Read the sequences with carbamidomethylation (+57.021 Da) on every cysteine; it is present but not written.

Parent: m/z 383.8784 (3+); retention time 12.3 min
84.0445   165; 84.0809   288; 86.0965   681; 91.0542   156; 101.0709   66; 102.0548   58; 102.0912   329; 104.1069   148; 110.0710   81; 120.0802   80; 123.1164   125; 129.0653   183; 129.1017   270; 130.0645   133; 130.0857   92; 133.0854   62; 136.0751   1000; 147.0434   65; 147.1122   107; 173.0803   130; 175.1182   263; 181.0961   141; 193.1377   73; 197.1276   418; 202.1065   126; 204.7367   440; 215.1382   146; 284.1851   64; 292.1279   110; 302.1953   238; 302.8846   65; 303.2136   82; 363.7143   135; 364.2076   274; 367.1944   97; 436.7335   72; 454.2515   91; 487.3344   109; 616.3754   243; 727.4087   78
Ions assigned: [(175.1182, "y1"), (303.2136, "y2"), (487.3344, "y4"), (616.3754, "y5"), (454.2515, "y7 2+"), (727.4087, "y6-NH3"), (363.7143, "y6-H2O 2+"), (364.2076, "y6-NH3 2+"), (102.0548, "a1"), (215.1382, "a2"), (292.1279, "internal-YQ"), (84.0445, "Imm-E-H2O"), (84.0809, "Imm-K-NH3"), (86.0965, "Imm-L/I"), (101.0709, "Imm-Q"), (136.0751, "Imm-Y")]
Possible identities:
  EIYQEALKR (prob. 0.99)
PTMs: none
Calculated mass: 1148.6190 Da
Mass error: -4.9 ppm
Share of listed intensity explained: 51%
Backbone bonds with an ion: 5 of 8
Protein match: Tetratricopeptide repeat protein 19, mitochondrial (Ttc19, Q8CC21)
Residues: 329-337
Precursor neutral mass: 1148.613 Da
Stretches of unproven order: E1-I2, Y3-Q4, A6-L7

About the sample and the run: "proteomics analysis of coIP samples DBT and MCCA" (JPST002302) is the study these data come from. The sample was sourced from Mus musculus. Sample details: treatment: anti-DBT antibody pull-down. Proteins were digested with trypsin. Spectra were recorded on Q Exactive using HCD fragmentation.